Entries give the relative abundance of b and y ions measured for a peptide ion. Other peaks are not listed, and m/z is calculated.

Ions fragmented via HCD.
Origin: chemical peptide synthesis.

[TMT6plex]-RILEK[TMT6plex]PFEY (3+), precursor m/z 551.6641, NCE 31
182.081 24 y1
193.639 7 b1(2+)
306.723 5 b3(2+)
311.124 5 y2
371.245 24 b4(2+)
386.271 4 b1
458.192 4 y3
549.874 100 b5(2+)
555.245 40 y4
598.400 4 b6(2+)
612.439 44 b3
671.934 25 b7(2+)
736.456 38 b8(2+)
741.482 15 b4
912.503 15 y5
1041.545 4 y6

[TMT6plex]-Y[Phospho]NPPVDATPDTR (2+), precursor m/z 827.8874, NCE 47
175.119 23 y1
276.167 100 y2
391.194 1 y3
473.200 22 b1
488.246 6 y4
587.243 32 b2
660.331 11 y6
684.296 7 b3
775.358 2 y7
971.479 2 y9
995.444 2 b6
1068.532 2 y10

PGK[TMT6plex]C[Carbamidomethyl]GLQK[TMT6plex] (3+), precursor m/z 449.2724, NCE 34
155.081 22 b2
256.673 19 b3(2+)
336.689 15 b4(2+)
365.199 14 b5(2+)
376.276 100 y1
417.739 4 y5(2+)
421.741 8 b6(2+)
485.771 8 b7(2+)
504.334 98 y2
512.339 31 b3
596.368 28 y6(2+)
617.418 24 y3
624.879 89 y7(2+)
674.440 31 y4
729.392 7 b5
834.471 15 y5
842.476 7 b6

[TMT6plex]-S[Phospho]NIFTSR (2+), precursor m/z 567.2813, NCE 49
175.119 100 y1
262.151 25 y2
312.179 2 y5(2+)
363.199 19 y3
397.169 7 b1
510.267 17 y4
511.211 5 b2
623.351 5 y5
624.296 5 b3
737.394 5 y6

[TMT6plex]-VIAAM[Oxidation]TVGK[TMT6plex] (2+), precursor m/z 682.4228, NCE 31
329.239 100 b1
376.276 17 y1
433.297 51 y2
442.323 71 b2
513.360 58 b3
518.307 2 y8(2+)
532.366 35 y3
584.397 42 b4
633.413 35 y4
731.432 13 b5
780.449 16 y5
832.480 12 b6
851.486 25 y6
922.523 38 y7
931.548 14 b7
988.570 5 b8
1035.607 37 y8

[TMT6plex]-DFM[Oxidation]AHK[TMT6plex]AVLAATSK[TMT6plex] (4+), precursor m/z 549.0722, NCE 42
282.681 2 y3(2+)
345.197 27 b1
376.276 53 y1
402.223 100 b6(3+)
424.202 43 b5(2+)
425.902 77 b7(3+)
458.925 25 b8(3+)
463.308 80 y2
492.266 33 b2
496.620 6 b9(3+)
564.355 52 y3
602.831 6 b6(2+)
617.031 2 y13(3+)
635.393 35 y4
638.350 6 b7(2+)
639.301 18 b3
687.884 5 b8(2+)
706.430 28 y5
710.338 20 b4
744.426 3 b9(2+)
819.514 13 y6
918.582 2 y7
989.619 1 y8

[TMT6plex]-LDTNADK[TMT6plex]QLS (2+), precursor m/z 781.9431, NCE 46
343.254 37 b1
458.281 100 b2
559.329 19 b3
608.851 4 b7(2+)
673.372 36 b4
704.450 20 y4
744.409 12 b5
819.477 3 y5
859.436 52 b6
890.514 2 y6
1004.557 3 y7
1105.605 2 y8

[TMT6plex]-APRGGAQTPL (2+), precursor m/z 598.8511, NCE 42
229.155 100 y2
301.207 19 b1
330.202 7 y3
334.706 2 b5(2+)
370.224 5 b6(2+)
398.260 1 b2
434.254 24 b7(2+)
484.777 11 b8(2+)
533.304 4 b9(2+)
554.361 2 b3
739.441 5 b6
867.500 8 b7
896.495 10 y9
968.547 6 b8

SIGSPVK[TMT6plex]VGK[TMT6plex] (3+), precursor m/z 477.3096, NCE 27
201.123 17 b2
258.145 6 b3
345.177 6 b4
376.276 11 y1
433.297 20 y2
445.315 13 y4(2+)
494.850 5 y5(2+)
499.316 2 b8(2+)
532.366 8 y3
543.376 74 y6(2+)
586.892 9 y7(2+)
615.403 100 y8(2+)

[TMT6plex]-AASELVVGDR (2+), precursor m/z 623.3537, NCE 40
175.119 100 y1
290.146 4 y2
301.207 30 b1
347.167 9 y3
372.244 21 b2
446.236 9 y4
459.276 15 b3
545.304 6 y5
588.319 72 b4
658.388 21 y6
701.403 75 b5
787.431 6 y7
800.472 48 b6
874.463 12 y8
899.540 11 b7
945.500 20 y9
1071.588 19 b9

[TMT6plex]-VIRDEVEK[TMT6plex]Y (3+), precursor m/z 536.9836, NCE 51
182.081 5 y1
299.716 8 b3(2+)
329.239 100 b1
357.229 24 b4(2+)
421.750 16 b5(2+)
442.323 45 b2
471.285 3 b6(2+)
535.806 5 b7(2+)
539.339 24 y2
598.424 6 b3
668.382 19 y3
713.451 7 b4
767.450 6 y4
842.493 9 b5
896.493 5 y5
1011.520 3 y6
1070.604 5 b7

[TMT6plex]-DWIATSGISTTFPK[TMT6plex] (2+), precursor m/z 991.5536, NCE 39
345.197 56 b1
376.276 14 y1
473.328 100 y2
531.276 48 b2
620.397 14 y3
644.361 30 b3
715.398 20 b4
721.445 6 y4
816.445 9 b5
822.492 4 y5
903.477 5 b6
909.524 7 y6
960.499 11 b7
1022.608 1 y7
1073.583 7 b8
1079.630 3 y8
1160.615 3 b9
1166.662 4 y9
1261.663 1 b10
1267.710 3 y10
1338.747 4 y11
1362.710 2 b11
1451.831 1 y12

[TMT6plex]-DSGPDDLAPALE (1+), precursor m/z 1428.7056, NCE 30
261.145 1 y2
345.197 10 b1
429.234 8 y4
432.229 5 b2
489.251 6 b3
500.271 2 y5
701.330 30 b5
816.357 62 b6
929.441 39 b7
997.484 1 y10
1000.478 100 b8
1084.516 1 y11
1097.531 3 b9
1168.568 12 b10
1281.652 14 b11

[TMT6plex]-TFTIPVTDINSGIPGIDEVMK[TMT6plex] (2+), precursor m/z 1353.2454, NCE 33
331.218 11 b1
376.276 20 y1
478.286 16 b2
507.316 17 y2
579.334 74 b3
606.385 10 y3
692.418 100 b4
735.427 24 y4
789.471 2 b5
850.454 12 y5
888.539 12 b6
963.538 2 y6
989.587 6 b7
1007.540 2 y17(2+)
1020.560 2 y7
1104.614 14 b8
1117.612 86 y8
1217.698 6 b9
1230.697 3 y9
1287.718 7 y10
1331.741 8 b10
1374.750 6 y11
1418.773 2 b11
1475.794 5 b12
1488.793 6 y12
1588.878 11 b13
1601.877 5 y13
1817.952 2 y15